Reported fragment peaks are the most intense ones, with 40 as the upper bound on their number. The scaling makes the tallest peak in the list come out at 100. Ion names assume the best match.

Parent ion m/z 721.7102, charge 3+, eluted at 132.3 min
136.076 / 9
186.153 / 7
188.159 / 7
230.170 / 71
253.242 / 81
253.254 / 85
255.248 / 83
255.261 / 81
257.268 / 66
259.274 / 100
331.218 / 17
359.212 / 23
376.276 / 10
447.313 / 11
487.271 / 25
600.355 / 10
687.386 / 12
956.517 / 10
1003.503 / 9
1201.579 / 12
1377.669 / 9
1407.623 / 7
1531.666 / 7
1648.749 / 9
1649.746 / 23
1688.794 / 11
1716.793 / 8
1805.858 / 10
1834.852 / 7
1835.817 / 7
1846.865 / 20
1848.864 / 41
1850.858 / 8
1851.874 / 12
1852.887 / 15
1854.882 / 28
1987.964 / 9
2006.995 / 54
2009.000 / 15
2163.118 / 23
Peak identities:
y1	376.276
y2	447.313
y10	1377.669
b1	359.212
b2	487.271
b3	600.355
b4	687.386
a1	331.218
parent	2163.118
imm. Y	136.076
whole tag	230.170
Hits:
#1 (+229.16)-EQLSVYEELSGTEAK(+229.16) with a sodium ion in place of a proton (+21.982 Da) (unlocalised) | 40%

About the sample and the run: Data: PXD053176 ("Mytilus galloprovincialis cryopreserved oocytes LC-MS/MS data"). The sample derives from Mytilus galloprovincialis. Digestion enzyme: trypsin. What were the spectra measured on? LTQ Orbitrap Elite.